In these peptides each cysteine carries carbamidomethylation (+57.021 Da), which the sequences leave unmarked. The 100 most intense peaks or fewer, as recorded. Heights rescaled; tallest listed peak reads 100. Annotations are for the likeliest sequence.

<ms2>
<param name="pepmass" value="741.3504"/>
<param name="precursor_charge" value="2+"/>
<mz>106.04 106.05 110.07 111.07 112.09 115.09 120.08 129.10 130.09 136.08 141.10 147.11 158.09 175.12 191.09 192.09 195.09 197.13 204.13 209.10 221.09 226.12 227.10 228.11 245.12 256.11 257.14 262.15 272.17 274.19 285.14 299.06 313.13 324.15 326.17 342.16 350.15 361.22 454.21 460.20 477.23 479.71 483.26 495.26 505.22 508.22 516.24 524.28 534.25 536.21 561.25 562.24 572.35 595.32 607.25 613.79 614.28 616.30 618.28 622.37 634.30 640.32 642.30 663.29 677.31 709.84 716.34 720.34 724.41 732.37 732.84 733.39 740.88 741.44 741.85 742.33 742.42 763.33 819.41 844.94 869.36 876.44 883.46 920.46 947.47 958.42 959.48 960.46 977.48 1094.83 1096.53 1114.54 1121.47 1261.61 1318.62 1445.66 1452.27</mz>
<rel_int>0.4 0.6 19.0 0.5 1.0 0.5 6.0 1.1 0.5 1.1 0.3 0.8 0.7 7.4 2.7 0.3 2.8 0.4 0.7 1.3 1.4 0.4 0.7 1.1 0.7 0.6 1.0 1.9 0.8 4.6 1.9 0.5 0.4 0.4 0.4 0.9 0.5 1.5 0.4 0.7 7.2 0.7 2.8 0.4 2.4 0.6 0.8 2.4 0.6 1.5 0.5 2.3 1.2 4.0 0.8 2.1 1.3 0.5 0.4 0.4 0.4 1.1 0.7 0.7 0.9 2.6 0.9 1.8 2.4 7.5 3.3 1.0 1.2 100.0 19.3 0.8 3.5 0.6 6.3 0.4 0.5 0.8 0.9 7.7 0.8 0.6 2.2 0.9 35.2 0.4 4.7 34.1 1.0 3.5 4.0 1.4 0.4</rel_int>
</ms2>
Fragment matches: y9 = 977.48 | y10 = 1114.54 | imm(H) = 110.07 | y8 = 920.46 | y1 = 175.12 | a4 = 477.23 | y7 = 819.41 | imm(F) = 120.08 | y10-H2O = 1096.53 | y12 = 1318.62 | y5 = 595.32 | y11 = 1261.61 | precursor-NH3²⁺ = 732.84 | int HG = 195.09 | b4 = 505.22 | y4 = 524.28 | b5 = 562.24 | y9-H2O = 959.48 | y2 = 262.15 | int FH = 285.14 | y3 = 361.22 | b2 = 221.09 | int HA = 209.10 | imm(Y) = 136.08 | imm(R-NH3) = 112.09 | b10 = 1121.47 | int FH-CO = 257.14 | int GFH = 342.16 | y9-NH3 = 960.46 | b6 = 663.29 | b9²⁺ = 479.71 | y1-NH3 = 158.09 | y2-NH3 = 245.12 | b9 = 958.42 | b10²⁺ = 561.25 | b3-H2O = 350.15 | imm(H)+i = 111.07 | b8-H2O = 869.36
Putative IDs:
#1 YGFHGTSHAYVSR - 99%
PTMs: none
Chemical formula: C67H92N20O19
Monoisotopic mass: 1480.6848 Da
Bond coverage: 11 of 12
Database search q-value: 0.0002
Source protein: Acetate kinase (ackA, A0ABY3Z043)
Protein positions: 182-194
Observed mass: 1480.686 Da
Residues the ladder does not order: S7-H8

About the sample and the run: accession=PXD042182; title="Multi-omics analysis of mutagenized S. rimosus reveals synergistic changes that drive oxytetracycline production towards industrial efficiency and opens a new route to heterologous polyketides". organism=Streptomyces rimosus subsp. rimosus. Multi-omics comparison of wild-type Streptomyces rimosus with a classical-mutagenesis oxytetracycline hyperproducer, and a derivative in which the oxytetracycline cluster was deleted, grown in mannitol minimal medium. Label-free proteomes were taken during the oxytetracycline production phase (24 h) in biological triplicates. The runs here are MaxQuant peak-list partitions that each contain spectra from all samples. Protease used: trypsin. Instrument = Q Exactive HF. Processing: isotope clusters collapsed and converted to charge 1; other peaks left as measured.